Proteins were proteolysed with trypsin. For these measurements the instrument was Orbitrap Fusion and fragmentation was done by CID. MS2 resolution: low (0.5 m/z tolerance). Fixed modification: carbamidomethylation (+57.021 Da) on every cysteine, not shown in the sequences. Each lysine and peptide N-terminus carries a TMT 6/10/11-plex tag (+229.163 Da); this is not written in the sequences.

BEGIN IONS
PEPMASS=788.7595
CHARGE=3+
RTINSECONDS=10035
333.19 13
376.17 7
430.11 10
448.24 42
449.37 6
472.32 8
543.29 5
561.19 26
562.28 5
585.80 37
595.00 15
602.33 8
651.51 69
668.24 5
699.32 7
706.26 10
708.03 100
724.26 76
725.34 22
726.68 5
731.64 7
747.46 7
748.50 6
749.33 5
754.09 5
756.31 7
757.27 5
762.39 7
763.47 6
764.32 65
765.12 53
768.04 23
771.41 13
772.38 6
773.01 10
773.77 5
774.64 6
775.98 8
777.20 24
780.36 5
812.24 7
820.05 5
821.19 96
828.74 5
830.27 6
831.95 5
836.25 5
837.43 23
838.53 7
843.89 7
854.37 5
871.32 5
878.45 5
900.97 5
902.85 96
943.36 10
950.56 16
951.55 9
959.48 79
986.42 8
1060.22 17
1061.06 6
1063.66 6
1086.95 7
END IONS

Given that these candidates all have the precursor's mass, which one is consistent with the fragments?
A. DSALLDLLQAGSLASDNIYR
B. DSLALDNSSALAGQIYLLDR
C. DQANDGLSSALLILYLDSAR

C (DQANDGLSSALLILYLDSAR). b and y ions matched in the spectrum: 2 for A, 0 for B and 13 for C.

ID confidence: 99%
Explained peaks: 333.19 = y3, 448.24 = y4, 561.19 = y5, 724.26 = y6, 837.43 = y7, 950.56 = y8, 1063.66 = y9, 768.04 = y14^2, 830.27 = b6, 943.36 = b7, 472.32 = b7^2, 595.00 = b10^2, 651.51 = b11^2, 708.03 = b12^2, 764.32 = b13^2, 821.19 = b14^2, 902.85 = b15^2, 959.48 = b16^2, 1060.22 = b18^2, 430.11 = y4-H2O, 543.29 = y5-H2O, 706.26 = y6-H2O, 756.31 = b5-NH3, 585.80 = b10-H2O^2, 449.37 = y4 iso1, 562.28 = y5 iso1, 725.34 = y6 iso1, 838.53 = y7 iso1, 951.55 = y8 iso1